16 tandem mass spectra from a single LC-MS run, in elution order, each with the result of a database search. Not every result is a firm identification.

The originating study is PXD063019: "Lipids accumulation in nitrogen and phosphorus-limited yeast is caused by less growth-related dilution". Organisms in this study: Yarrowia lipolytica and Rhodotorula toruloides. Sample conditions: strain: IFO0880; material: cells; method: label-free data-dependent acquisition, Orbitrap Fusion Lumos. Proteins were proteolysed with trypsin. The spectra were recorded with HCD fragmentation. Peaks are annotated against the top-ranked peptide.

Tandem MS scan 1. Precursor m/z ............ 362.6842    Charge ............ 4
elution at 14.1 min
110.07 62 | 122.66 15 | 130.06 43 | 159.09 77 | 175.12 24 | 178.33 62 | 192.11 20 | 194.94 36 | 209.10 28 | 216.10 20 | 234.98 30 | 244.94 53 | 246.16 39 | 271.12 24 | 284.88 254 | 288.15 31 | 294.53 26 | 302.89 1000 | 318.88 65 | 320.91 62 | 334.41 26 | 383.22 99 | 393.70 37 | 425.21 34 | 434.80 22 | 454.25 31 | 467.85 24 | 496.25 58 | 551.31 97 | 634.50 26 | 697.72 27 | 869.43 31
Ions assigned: 110.07: imm. H | 159.09: imm. W | 175.12: y1 | 192.11: y3^2+ | 246.16: y2 | 271.12: b2-17 | 288.15: b2 | 383.22: y3 | 425.21: b3 | 454.25: y4 | 496.25: b4 | 551.31: y5
Candidate sequences:
  MRHAWSQPAHAR [near certain, 98%]

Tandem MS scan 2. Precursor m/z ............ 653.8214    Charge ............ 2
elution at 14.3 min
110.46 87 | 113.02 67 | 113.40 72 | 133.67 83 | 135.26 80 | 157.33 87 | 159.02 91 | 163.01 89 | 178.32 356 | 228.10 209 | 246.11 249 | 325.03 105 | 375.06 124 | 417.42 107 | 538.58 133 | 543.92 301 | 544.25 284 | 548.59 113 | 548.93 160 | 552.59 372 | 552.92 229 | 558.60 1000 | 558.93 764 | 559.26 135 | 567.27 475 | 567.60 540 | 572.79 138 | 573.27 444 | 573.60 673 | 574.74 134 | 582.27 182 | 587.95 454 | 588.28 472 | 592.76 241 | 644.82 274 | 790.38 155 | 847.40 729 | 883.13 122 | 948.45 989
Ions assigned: 228.10: b3-18 | 246.11: b3 | 572.79: y12-18^2+ | 644.82: parent-18^2+ | 790.38: y8 | 847.40: y9 | 948.45: y10
Candidate sequences:
  SGTITGGTSQQGGR [very likely, 90%]

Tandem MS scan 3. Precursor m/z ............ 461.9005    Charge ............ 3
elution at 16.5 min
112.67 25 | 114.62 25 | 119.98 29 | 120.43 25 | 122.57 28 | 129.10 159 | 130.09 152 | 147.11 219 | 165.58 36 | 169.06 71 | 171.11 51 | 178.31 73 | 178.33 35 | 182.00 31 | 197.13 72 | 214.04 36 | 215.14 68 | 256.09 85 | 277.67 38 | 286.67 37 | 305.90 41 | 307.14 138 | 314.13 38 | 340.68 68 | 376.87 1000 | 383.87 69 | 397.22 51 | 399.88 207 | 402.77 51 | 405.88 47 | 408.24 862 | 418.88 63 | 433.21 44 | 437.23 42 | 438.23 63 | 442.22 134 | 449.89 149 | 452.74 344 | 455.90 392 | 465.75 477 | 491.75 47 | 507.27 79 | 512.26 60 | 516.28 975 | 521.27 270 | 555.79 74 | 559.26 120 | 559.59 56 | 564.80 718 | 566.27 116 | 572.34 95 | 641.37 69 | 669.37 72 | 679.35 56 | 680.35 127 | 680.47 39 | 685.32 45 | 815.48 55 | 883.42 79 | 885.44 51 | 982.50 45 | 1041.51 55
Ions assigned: none made
Candidate sequences: unassigned

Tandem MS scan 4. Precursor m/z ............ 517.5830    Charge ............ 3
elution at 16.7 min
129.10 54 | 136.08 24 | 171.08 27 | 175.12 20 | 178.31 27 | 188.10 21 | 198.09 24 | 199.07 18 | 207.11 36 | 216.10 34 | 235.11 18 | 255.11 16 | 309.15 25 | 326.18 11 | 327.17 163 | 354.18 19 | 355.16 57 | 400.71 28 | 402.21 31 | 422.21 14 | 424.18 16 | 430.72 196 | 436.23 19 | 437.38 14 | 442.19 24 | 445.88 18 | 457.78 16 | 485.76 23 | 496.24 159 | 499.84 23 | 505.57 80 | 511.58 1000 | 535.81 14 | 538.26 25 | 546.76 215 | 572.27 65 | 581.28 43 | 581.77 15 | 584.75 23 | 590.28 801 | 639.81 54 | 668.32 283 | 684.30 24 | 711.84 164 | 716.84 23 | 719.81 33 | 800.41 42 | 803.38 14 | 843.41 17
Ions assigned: 175.12: y1 | 188.10: a2 | 198.09: b2-18 | 199.07: b2-17 | 216.10: b2 | 255.11: b3-18 | 354.18: b4-18 | 355.16: b4-17 | 402.21: y8^2+ | 422.21: y9-17^2+ | 430.72: y9^2+ | 442.19: b5-17 | 496.24: y10^2+ | 511.58: parent-18^3+ | 546.76: y11^2+ | 581.28: y12-18^2+ | 581.77: y12-17^2+ | 590.28: y12^2+ | 639.81: y13^2+ | 668.32: y14^2+ | 711.84: y15^2+
Candidate sequences:
  QSGVSTMGPSSGSGRR [near certain, 99%]

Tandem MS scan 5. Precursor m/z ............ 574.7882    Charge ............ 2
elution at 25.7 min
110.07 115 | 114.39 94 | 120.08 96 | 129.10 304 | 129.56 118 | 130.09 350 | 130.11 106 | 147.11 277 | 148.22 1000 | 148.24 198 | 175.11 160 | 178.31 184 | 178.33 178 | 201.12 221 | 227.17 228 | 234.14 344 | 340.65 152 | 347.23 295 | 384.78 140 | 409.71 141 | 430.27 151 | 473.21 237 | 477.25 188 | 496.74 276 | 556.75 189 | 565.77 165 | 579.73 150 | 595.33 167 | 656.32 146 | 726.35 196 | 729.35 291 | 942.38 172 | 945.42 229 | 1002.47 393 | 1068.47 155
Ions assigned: none made
Candidate sequences: unidentified

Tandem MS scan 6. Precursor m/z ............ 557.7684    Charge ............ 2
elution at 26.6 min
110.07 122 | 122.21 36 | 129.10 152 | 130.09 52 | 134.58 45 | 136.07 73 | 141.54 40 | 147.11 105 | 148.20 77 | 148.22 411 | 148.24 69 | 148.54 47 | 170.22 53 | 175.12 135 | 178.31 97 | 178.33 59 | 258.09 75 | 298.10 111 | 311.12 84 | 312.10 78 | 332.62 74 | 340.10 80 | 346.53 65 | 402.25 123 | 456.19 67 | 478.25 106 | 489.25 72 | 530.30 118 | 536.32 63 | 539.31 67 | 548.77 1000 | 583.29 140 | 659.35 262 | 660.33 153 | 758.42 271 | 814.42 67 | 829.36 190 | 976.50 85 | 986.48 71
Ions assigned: 175.12: y1 | 340.10: b2-17 | 402.25: y3 | 456.19: b3 | 530.30: y4 | 548.77: parent-18^2+ | 659.35: y5 | 758.42: y6 | 986.48: y7
Candidate sequences:
  QC(nem)VEQVQR [very likely, 95%]

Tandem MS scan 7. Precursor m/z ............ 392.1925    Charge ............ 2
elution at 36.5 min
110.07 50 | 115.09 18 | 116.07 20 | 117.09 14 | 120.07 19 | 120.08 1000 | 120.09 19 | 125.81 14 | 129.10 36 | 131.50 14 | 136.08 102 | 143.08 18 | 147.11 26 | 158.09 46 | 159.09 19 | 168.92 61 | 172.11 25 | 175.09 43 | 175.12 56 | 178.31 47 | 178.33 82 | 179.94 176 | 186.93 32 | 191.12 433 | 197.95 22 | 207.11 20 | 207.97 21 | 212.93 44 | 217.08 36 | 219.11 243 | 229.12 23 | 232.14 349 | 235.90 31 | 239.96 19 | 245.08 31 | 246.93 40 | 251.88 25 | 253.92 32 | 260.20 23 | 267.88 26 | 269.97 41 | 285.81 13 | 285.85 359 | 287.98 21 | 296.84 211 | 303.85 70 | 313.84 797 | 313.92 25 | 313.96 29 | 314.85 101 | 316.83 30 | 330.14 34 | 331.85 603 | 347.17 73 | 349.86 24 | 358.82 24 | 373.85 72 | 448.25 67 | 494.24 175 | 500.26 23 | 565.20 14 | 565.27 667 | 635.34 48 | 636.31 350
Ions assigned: 115.09: AA-28 internal | 120.08: imm. F | 143.08: AA internal | 158.09: y1-17 | 175.12: y1 | 191.12: a2 | 219.11: b2 | 232.14: y2 | 330.14: y3-17 | 347.17: y3 | 494.24: y4 | 565.27: y5 | 636.31: y6
Candidate sequences:
  FAAFDGR [very likely, 95%]

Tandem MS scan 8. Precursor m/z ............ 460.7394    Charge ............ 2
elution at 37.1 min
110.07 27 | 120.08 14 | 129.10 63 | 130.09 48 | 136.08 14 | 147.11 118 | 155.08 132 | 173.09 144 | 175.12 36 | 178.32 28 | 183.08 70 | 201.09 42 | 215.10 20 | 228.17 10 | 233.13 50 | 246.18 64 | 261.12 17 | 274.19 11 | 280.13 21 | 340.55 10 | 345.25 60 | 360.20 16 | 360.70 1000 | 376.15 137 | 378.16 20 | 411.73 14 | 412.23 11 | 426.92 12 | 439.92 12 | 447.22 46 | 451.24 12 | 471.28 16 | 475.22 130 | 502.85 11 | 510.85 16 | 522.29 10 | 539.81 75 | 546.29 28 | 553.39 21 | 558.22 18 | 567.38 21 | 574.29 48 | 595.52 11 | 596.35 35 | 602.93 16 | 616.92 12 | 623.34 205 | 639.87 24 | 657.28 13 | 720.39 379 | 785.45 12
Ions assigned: 129.10: y1-18 | 130.09: y1-17 | 136.08: imm. Y | 147.11: y1 | 173.09: a2 | 183.08: b2-18 | 201.09: b2 | 215.10: DV internal | 228.17: y2-18 | 233.13: PY-28 internal | 246.18: y2 | 261.12: PY internal | 280.13: b3-18 | 345.25: y3 | 360.70: y6^2+ | 376.15: PYD internal | 378.16: YDV internal | 475.22: PYDV internal | 558.22: b5-18 | 574.29: PYDVV internal | 623.34: y5 | 720.39: y6
Candidate sequences:
  EAPYDVVK [very likely, 85%]

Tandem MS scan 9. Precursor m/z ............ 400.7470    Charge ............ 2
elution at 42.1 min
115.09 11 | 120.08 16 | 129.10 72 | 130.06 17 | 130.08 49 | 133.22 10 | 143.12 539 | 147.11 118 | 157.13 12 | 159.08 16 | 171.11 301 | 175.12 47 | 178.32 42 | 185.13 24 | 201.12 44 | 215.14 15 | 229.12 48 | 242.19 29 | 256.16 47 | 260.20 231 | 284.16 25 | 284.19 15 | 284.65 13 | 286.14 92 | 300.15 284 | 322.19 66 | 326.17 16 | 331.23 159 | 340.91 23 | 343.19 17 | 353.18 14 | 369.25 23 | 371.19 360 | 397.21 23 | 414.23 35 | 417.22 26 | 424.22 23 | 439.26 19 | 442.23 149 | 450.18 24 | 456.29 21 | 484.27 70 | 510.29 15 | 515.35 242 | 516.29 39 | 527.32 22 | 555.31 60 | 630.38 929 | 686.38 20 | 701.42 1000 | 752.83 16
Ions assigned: 129.10: y1-18 | 130.08: y1-17 | 143.12: a2 | 147.11: y1 | 157.13: LA-28 internal | 171.11: b2 | 185.13: LA internal | 201.12: DL-28 internal | 229.12: DL internal | 242.19: y2-18 | 256.16: LAA internal | 260.20: y2 | 286.14: b3 | 300.15: ADL internal | 331.23: y3 | 369.25: LAAL internal | 371.19: ADLA internal | 515.35: y5 | 630.38: y6 | 701.42: y7
Candidate sequences:
  VADLAALK [very likely, 85%]

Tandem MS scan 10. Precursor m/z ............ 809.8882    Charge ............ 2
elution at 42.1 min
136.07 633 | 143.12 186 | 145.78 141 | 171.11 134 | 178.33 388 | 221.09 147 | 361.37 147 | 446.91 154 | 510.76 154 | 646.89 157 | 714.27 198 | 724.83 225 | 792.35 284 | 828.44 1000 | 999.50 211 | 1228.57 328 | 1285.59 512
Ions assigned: 136.07: imm. Y | 143.12: a2 | 171.11: b2 | 221.09: YG internal | 724.83: y14^2+ | 828.44: y7 | 999.50: y9 | 1228.57: y12 | 1285.59: y13
Candidate sequences:
  GIYGGGDGNPNEEIVK [very likely, 90%]

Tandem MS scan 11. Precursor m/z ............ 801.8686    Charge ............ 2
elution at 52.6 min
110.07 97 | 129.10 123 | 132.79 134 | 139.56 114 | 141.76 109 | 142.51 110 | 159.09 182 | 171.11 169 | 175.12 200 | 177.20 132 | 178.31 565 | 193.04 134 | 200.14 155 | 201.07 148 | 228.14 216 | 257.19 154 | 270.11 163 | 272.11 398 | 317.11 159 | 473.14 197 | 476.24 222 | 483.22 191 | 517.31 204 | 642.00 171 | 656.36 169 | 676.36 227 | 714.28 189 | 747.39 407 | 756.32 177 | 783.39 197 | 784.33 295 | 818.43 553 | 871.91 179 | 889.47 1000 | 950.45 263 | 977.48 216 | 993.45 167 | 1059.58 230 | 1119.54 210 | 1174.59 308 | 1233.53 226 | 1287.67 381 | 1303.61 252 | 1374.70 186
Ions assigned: 129.10: y1-18 | 272.11: a2 | 473.14: C(nem)ED internal | 476.24: y4 | 676.36: y6 | 714.28: b6 | 747.39: y7 | 818.43: y8 | 889.47: y9 | 1059.58: y11 | 1174.59: y12
Candidate sequences:
  AC(nem)EDGLAAATVEEAK [near certain, 99%]

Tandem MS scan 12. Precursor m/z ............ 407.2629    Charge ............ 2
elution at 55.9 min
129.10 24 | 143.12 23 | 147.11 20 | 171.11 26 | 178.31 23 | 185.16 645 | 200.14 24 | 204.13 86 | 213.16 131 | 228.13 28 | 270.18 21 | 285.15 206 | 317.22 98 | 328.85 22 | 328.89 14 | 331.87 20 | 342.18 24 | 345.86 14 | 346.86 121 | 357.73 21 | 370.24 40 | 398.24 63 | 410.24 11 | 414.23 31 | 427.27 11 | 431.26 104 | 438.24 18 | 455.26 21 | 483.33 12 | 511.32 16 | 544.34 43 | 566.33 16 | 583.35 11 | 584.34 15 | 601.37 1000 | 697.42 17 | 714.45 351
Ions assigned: 129.10: y1-18 | 143.12: LG-28 internal | 147.11: y1 | 171.11: LG internal | 185.16: a2 | 200.14: IN-28 internal | 204.13: y2 | 213.16: b2 | 228.13: IN internal | 270.18: b3 | 285.15: GIN internal | 317.22: y3 | 357.73: y7^2+ | 398.24: LGIN internal | 414.23: y4-17 | 431.26: y4 | 544.34: y5 | 584.34: y6-17 | 601.37: y6 | 697.42: y7-17 | 714.45: y7
Candidate sequences:
  VLGINLGK [near certain, 99%]

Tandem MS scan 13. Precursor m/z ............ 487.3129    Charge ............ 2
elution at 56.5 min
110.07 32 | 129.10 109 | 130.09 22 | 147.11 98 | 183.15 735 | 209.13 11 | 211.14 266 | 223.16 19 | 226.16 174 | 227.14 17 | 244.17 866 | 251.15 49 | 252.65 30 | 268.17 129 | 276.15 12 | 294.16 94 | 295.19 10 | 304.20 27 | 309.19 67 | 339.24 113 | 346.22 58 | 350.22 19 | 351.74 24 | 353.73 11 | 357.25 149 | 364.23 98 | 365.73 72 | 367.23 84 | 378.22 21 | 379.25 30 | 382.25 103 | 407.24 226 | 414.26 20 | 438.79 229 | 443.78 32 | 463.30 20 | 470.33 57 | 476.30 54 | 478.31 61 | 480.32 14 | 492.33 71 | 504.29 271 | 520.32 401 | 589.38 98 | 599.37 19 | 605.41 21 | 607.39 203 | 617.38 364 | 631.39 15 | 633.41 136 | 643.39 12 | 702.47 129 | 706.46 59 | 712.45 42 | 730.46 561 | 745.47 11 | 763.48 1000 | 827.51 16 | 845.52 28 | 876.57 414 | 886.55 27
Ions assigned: none made
Candidate sequences: none found

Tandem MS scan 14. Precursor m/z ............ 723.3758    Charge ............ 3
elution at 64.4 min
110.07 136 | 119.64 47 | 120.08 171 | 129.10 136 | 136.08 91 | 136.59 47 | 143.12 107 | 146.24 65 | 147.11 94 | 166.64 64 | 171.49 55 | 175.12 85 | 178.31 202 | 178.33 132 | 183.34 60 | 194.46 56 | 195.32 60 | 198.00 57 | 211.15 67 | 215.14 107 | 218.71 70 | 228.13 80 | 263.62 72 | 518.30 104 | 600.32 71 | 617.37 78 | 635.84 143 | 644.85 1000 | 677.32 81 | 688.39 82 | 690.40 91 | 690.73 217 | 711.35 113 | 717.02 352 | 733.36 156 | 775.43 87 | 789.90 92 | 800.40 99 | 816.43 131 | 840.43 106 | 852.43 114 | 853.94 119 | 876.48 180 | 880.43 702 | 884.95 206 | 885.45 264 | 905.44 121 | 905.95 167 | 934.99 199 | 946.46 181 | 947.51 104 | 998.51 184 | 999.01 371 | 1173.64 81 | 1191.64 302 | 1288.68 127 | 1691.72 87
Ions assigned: 120.08: b2-17^2+ | 129.10: y1-18 | 147.11: y1 | 228.13: LN internal | 518.30: y5 | 600.32: y6-17 | 617.37: y6 | 635.84: y13-18^2+ | 644.85: y13^2+ | 688.39: y7 | 733.36: b6 | 775.43: y8 | 816.43: b7-64 | 876.48: y9 | 880.43: b7 | 947.51: y10 | 1173.64: y12-18 | 1191.64: y12 | 1288.68: y13
Candidate sequences:
  VRM(ox)QTTFPPFATSAVSGLNK [near certain, 99%]

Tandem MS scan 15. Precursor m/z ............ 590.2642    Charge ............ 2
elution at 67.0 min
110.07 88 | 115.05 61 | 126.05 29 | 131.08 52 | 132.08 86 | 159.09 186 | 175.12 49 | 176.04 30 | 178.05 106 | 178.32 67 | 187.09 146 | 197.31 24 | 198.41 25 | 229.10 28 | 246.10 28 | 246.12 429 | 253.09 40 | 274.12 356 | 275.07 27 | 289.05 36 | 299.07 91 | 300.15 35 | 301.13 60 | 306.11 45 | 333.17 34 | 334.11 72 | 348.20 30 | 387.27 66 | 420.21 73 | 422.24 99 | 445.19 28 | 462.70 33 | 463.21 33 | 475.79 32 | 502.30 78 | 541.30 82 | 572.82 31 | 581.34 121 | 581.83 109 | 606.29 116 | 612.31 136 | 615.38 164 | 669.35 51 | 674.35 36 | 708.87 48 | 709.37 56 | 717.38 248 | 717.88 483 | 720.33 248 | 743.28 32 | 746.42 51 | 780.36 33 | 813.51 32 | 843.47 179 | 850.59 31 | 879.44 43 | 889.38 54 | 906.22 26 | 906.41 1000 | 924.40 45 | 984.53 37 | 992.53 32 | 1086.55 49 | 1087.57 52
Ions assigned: 159.09: imm. W | 246.12: a2 | 274.12: b2 | 301.13: WN internal | 333.17: y3 | 420.21: y4 | 445.19: y7-17^2+ | 606.29: y5 | 720.33: y6 | 743.28: b5-17 | 889.38: y7-17 | 906.41: y7
Candidate sequences:
  SWWNWSGEK [very likely, 85%]

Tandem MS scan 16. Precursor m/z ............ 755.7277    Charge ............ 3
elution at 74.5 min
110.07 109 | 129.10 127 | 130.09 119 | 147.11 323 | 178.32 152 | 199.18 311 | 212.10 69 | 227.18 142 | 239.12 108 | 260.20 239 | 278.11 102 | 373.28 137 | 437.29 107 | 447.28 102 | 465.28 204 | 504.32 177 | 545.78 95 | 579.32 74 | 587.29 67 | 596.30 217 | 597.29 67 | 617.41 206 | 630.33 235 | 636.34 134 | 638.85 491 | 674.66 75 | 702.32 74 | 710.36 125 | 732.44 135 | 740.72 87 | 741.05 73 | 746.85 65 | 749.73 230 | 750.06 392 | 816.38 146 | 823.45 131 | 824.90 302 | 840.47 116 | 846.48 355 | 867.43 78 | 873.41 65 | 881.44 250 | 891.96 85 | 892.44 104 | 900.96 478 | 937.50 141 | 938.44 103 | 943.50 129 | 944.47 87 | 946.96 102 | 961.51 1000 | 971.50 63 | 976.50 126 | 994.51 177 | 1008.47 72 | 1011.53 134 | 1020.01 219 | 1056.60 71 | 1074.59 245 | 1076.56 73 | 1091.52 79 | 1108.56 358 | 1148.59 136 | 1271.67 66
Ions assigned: none made
Candidate sequences: unknown